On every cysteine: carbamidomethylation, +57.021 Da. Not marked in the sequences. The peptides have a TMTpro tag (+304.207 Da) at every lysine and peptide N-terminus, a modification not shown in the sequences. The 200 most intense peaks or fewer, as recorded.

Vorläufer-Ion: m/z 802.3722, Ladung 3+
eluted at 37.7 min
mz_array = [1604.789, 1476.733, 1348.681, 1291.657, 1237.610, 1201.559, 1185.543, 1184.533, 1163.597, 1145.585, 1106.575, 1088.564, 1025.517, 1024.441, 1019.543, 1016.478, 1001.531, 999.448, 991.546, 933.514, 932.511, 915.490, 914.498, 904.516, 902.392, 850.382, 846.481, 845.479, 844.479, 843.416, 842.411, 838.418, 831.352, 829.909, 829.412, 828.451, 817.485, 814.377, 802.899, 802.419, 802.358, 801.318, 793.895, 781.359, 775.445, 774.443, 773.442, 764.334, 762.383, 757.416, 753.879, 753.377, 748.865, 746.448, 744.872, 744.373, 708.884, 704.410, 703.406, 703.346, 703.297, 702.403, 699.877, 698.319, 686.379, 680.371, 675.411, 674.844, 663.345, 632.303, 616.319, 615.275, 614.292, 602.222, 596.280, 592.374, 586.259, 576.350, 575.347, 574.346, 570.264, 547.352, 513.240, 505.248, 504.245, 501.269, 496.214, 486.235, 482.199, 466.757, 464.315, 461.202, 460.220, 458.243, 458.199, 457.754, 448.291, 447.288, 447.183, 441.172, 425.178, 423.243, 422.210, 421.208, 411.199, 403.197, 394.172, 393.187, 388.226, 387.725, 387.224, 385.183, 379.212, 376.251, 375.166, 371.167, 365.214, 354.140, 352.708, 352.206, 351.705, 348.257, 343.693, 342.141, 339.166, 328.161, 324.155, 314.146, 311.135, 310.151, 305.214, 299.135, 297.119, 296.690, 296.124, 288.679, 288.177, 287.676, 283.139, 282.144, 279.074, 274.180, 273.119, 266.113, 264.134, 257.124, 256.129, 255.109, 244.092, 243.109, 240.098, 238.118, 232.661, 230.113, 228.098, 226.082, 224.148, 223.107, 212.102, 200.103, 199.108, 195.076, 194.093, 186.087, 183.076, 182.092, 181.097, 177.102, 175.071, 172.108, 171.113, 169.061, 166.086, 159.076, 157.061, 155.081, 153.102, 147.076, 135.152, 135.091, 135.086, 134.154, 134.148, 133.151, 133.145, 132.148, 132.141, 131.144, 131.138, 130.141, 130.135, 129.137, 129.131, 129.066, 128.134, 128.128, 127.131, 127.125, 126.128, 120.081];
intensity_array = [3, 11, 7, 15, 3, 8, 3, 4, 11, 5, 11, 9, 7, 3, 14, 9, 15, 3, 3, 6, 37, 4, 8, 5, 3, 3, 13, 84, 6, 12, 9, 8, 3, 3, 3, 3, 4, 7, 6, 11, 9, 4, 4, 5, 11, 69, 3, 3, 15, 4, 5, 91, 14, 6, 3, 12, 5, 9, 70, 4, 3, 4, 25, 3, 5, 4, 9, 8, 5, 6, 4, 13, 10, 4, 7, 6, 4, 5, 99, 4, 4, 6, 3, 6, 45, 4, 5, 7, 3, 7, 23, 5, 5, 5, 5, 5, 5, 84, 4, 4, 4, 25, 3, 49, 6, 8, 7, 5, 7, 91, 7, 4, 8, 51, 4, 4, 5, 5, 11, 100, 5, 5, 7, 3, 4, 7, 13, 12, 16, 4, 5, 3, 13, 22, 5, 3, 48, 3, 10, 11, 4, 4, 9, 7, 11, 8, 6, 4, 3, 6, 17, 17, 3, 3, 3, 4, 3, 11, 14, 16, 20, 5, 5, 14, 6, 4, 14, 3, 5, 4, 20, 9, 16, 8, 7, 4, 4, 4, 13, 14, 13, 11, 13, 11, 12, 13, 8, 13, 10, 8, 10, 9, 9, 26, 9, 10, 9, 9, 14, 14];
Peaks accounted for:
166.09	y1
223.11	y2
324.16	y3
421.21	y4
602.22	y5
376.25	b1
447.29	b2
575.35	b3
703.41	b4
774.44	b5
845.48	b6
932.51	b7
1019.54	b8
1106.58	b9
1163.60	b10
1291.66	b11
1348.68	b12
1476.73	b13
1604.79	b14
403.20	y4-H2O
504.25	y5-H3PO4
632.30	y6-H3PO4
703.35	y7-H3PO4
1016.48	y10-H3PO4
1201.56	y12-H3PO4
686.38	b4-NH3
757.42	b5-NH3
828.45	b6-NH3
914.50	b7-H2O
915.49	b7-NH3
1001.53	b8-H2O
1088.56	b9-H2O
1145.59	b10-H2O
348.26	a1
547.35	a3
675.41	a4
746.45	a5
817.49	a6
904.52	a7
991.55	a8
147.08	int. SS-CO
157.06	int. SS-H2O
159.08	int. AS
171.11	int. PT-CO
172.11	int. AQ-CO
175.07	int. SS
181.10	int. PT-H2O
186.09	int. GQ
199.11	int. PT
200.10	int. AQ
212.10	int. AAS-H2O
230.11	int. AAS
238.12	int. PTG-H2O
243.11	int. GQG
255.11	int. SGQ-H2O
256.13	int. PTG
257.12	int. QQ
273.12	int. SGQ
279.07	int. T(+79.97)P
314.15	int. QGQ
328.16	int. AQQ
371.17	int. GQGQ
385.18	int. GQQA
120.08	F immonium
305.21	whole tag
126.13	reporter ion
127.13	reporter ion
127.13	reporter ion
128.13	reporter ion
128.13	reporter ion
129.13	reporter ion
129.14	reporter ion
130.14	reporter ion
130.14	reporter ion
131.14	reporter ion
131.14	reporter ion
132.14	reporter ion
132.15	reporter ion
133.15	reporter ion
133.15	reporter ion
134.15	reporter ion
134.15	reporter ion
135.15	reporter ion
422.21	y4 iso1
448.29	b2 iso1
505.25	y5-H3PO4 iso1
576.35	b3 iso1
704.41	b4 iso1
775.45	b5 iso1
846.48	b6 iso1
933.51	b7 iso1
Candidate peptides:
#1 AAQQAASSSGQGQQAQT(+79.97)PTGF - 99%
Modified residues: phosphorylation on T17; Molecular formula: C90[13C]7H155N28[15N]2O39P; Monoisotopic mass: 2404.0981 Da; Matched intensity: 55%; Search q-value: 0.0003; Protein's organism: Homo sapiens; Measured neutral mass: 2404.095 Da

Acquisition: The sample was prepared from Homo sapiens. Conditions of this sample: run type: fraction series; extract: Fe-NTA phosphopeptide enrichment; fraction: 9. Proteolysis: trypsin. Fragmentation by HCD; spectra measured on Orbitrap Ascend.